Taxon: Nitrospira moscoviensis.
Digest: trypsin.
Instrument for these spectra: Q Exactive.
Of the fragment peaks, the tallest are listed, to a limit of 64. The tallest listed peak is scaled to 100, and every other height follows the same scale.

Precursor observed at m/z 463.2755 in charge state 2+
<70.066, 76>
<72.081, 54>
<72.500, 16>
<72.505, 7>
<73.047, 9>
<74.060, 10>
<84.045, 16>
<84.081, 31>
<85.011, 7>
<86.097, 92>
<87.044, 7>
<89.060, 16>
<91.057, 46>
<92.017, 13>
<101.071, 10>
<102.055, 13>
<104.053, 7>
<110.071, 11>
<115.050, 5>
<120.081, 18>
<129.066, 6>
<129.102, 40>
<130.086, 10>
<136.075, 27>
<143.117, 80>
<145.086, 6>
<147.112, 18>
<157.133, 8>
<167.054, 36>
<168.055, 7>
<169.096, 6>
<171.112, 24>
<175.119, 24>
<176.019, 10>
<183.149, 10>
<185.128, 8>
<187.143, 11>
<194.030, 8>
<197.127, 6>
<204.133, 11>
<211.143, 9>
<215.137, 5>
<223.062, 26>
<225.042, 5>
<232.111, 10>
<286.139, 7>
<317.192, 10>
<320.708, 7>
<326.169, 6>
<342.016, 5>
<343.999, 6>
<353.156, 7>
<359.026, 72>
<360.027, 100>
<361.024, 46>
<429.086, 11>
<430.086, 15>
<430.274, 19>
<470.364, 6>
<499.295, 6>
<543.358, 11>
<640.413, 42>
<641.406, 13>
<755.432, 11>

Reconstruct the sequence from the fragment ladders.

The 2+ precursor ion, m/z 463.2755, has neutral mass 924.536 Da.

y-ion ladder, read starting at the C-terminus, from H2O plus a proton (19.018):
y1 175.119: +156.101 = R
y3 317.192: +142.073 = possibly A + A
y4 430.274: +113.082 = L/I
y5 543.358: +113.084 = L/I
y6 640.413: +97.055 = P
y7 755.432: +115.019 = D
Difference between MH+ and the last y ion: 170.11 = a gap that could be A + V, or G + L/I

b series from the N-terminal end, starting value H+ (1.007):
b2 171.112: +170.105 = a gap that could be A + V, or G + L/I
b3 286.139: +115.027 = D

Result: (170.105 Da)DPLL(142.073 Da)R, incomplete where a mass is shown. Mass does not tell L from I, so L stands for either.

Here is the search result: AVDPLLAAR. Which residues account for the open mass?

AV accounts for the 170.105 gap (calc. 170.106).
AA accounts for the 142.073 gap (calc. 142.074).
Its calculated mass is 924.539 Da, and the precursor gives 924.536.

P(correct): 0.99
Fragment matches: 175.12 is y1 +R, 317.19 is y3 +AA, 430.27 is y4 +L, 543.36 is y5 +L, 640.41 is y6 +P, 320.71 is y6 2+, 755.43 is y7 +D, 171.11 is b2 +AV, 286.14 is b3 +D, 143.12 is a2, 326.17 is int. DPL, 70.07 is immonium P, 72.08 is immonium V, 86.10 is immonium L/I